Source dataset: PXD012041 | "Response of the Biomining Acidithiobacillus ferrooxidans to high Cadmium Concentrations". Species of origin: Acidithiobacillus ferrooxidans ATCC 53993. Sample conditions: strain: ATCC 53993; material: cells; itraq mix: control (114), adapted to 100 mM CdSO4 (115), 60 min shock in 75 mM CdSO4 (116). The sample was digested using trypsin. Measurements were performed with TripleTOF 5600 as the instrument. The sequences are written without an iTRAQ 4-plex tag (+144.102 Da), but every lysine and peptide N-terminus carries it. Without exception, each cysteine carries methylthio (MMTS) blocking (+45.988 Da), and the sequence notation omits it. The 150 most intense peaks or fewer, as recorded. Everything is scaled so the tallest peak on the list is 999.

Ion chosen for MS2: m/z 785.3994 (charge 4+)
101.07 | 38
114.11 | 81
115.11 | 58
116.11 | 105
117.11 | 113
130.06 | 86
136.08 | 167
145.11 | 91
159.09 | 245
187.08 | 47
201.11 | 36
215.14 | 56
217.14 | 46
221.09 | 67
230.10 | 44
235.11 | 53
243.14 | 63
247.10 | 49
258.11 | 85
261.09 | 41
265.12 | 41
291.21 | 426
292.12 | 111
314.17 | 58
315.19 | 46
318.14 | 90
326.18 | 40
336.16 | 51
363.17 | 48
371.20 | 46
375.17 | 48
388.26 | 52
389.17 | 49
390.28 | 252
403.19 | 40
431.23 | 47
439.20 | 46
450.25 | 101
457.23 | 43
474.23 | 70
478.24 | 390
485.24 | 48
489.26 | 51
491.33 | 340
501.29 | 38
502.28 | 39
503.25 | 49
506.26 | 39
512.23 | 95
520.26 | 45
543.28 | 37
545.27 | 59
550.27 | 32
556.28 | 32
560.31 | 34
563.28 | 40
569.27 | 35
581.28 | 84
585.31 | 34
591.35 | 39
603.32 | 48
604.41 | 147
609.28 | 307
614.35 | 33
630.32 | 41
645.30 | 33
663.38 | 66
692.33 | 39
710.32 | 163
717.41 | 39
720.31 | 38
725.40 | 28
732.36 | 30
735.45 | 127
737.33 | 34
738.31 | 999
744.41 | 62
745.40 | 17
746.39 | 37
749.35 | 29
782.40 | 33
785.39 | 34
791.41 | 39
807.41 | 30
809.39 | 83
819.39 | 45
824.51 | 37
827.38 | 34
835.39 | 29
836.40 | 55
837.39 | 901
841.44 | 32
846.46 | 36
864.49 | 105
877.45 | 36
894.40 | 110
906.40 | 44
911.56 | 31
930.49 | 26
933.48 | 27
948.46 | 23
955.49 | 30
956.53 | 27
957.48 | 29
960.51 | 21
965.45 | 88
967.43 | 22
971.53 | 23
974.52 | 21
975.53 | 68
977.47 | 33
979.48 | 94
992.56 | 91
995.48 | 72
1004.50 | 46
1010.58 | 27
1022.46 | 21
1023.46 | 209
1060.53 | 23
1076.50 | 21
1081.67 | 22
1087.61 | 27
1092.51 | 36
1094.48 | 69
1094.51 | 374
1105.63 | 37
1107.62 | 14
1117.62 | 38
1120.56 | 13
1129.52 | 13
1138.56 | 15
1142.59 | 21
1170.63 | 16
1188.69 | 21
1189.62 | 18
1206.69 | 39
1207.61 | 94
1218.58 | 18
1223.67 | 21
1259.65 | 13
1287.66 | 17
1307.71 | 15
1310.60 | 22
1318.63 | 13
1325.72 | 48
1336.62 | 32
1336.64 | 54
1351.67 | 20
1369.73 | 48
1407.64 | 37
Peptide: FGEMEVWALEAYGAAYTLQEMLTVK [firm]
PTMs: only the fixed ones; Elemental formula: C139[13C]6H220N30[15N]2O41S2; Theoretical neutral mass: 3137.5697 Da; Mass error: -0.4 ppm; Share of listed intensity explained: 62%; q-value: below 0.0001; Species: Acidithiobacillus ferrooxidans; Observed mass: 3137.568 Da; Order not fixed by the main ion series: F1-E3, Y12-A15
What each peak is: 291.21 = y1 +K, 390.28 = y2 +V, 491.33 = y3 +T, 604.41 = y4 +L, 735.45 = y5 +M, 864.49 = y6 +E, 992.56 = y7 +Q, 1105.63 = y8 +L, 1206.69 = y9 +T, 1369.73 = y10 +Y, 478.24 = b3 +FGE, 609.28 = b4 +M, 738.31 = b5 +E, 837.39 = b6 +V, 1023.46 = b7 +W, 1094.51 = b8 +A, 1207.61 = b9 +L, 1336.64 = b10 +E, 1407.64 = b11 +A, 975.53 = y7-NH3, 1087.61 = y8-H2O, 957.48 = y16-H2O^2, 1142.59 = y19-H2O^2, 720.31 = b5-H2O, 819.39 = b6-H2O, 1076.50 = b8-H2O, 1318.63 = b10-H2O, 450.25 = a3, 581.28 = a4, 809.39 = a6, 995.48 = a7, 785.39 = precursor^4, 215.14 = TL internal, 221.09 = YG internal, 258.11 = QE internal, 292.12 = AYG internal, 314.17 = ALE internal, 506.26 = YTLQ internal, 101.07 = immonium Q, 136.08 = immonium Y, 159.09 = immonium W, 145.11 = whole tag, 114.11 = tag reporter, 115.11 = tag reporter, 116.11 = tag reporter, 117.11 = tag reporter